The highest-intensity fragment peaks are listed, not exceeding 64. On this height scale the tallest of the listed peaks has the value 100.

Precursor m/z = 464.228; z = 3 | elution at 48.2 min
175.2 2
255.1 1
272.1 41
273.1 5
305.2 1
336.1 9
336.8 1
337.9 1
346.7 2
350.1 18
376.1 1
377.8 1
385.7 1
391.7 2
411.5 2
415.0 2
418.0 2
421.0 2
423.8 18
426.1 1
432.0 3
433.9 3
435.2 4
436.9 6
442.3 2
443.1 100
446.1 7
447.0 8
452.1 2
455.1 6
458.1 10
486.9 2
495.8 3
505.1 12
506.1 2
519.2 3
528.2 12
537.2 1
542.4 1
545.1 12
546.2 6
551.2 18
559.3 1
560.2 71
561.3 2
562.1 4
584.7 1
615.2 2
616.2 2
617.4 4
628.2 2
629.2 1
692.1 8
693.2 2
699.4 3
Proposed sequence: [TMTpro]-AEGHM[Oxidation]GSEPR, probability 0.99
Modified residues: a TMTpro tag on the N-terminus and oxidation on M5
Formula: C50[13C]7H92N16[15N]2O20S
Calculated mass: 1389.6632 Da
Matched intensity: 50%
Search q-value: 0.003
Protein match: KAT8 regulatory NSL complex subunit 3 (KANSL3, Q9P2N6)
Observed mass: 1389.662 Da
Residues whose order the peaks leave open: A1-E2, P9-R10
Assignments: 272.1 -> y2, 346.7 -> y6++, 350.1 -> b4++, 423.8 -> b5++, 452.1 -> b6++, 458.1 -> parent-H2O+++, 495.8 -> b7++, 505.1 -> b2, 506.1 -> b2 isotope, 545.1 -> y5, 551.2 -> b8-H2O++, 560.2 -> b8++, 562.1 -> b3, 692.1 -> y6, 693.2 -> y6 isotope

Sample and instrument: Organism of origin: Homo sapiens. Conditions of this sample: strain: THP-1; material: cells, anti-FLAG immunoprecipitate; treatment: anti-FLAG pull-down; mixed bait: parental, FLAG-KANSL2, FLAG-KANSL3, FLAG-KAT8. The digest was prepared with trypsin. Fragmentation was carried out by CID, with Orbitrap Fusion Lumos as the instrument. Fragment masses are of low resolution, good to about 0.5 m/z.